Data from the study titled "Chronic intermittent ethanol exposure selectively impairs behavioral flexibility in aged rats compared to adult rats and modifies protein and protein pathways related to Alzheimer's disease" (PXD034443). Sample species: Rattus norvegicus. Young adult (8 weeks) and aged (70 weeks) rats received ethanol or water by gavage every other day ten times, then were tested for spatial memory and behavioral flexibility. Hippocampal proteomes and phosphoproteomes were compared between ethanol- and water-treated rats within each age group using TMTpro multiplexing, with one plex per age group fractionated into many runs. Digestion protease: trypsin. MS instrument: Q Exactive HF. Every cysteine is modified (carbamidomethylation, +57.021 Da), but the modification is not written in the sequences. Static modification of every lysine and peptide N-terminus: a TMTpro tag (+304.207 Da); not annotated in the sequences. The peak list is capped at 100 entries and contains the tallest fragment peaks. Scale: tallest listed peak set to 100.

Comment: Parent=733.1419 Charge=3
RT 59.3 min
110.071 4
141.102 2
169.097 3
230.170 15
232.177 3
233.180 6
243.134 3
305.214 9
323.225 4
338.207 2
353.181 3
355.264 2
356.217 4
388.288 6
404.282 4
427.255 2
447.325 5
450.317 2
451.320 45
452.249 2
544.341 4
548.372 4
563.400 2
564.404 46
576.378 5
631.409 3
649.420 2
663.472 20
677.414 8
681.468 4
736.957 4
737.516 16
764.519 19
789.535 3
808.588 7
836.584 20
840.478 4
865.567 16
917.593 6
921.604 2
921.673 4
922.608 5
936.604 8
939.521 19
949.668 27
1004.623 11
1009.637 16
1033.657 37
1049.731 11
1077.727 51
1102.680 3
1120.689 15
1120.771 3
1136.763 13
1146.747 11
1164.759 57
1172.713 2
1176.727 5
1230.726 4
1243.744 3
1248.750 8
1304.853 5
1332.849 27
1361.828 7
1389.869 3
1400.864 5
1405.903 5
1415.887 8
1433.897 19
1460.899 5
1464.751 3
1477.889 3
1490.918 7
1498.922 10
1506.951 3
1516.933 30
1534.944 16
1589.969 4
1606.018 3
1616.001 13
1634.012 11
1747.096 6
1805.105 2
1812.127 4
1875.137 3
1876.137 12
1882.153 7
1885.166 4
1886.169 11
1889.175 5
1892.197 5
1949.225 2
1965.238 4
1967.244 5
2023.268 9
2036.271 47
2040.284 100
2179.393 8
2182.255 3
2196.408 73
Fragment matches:
451.32 y1 +K
564.40 y2 +L
663.47 y3 +V
764.52 y4 +T
865.57 y5 +T
936.60 y6 +A
1033.66 y7 +P
1120.69 y8 +S
1248.75 y9 +Q
1361.83 y10 +L
1460.90 y11 +V
737.52 b1 +K
836.58 b2 +V
949.67 b3 +L
1077.73 b4 +Q
1164.76 b5 +S
631.41 b6++ +P
1332.85 b7 +A
1433.90 b8 +T
1534.94 b9 +T
1634.01 b10 +V
1747.10 b11 +L
1102.68 y8-H2O
1230.73 y9-H2O
1146.75 b5-H2O
1415.89 b8-H2O
1516.93 b9-H2O
1616.00 b10-H2O
808.59 a2
921.67 a3
1049.73 a4
1136.76 a5
1304.85 a7
1405.90 a8
1506.95 a9
1606.02 a10
141.10 internal PA-CO
169.10 internal PA
305.21 whole tag
Candidates, best first: {"KVLQSPATTVLK": 0.99}
Modifications: only the fixed ones
Chemical formula: C82[13C]21H180N18[15N]6O26
Mass error: +0.5 ppm
Matched intensity: 54%
Bond coverage: 11 of 11
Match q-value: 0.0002
Protein: Polyribonucleotide nucleotidyltransferase 1, mitochondrial (Pnpt1, G3V6G7)
Species: Rattus norvegicus
Precursor neutral mass: 2196.404 Da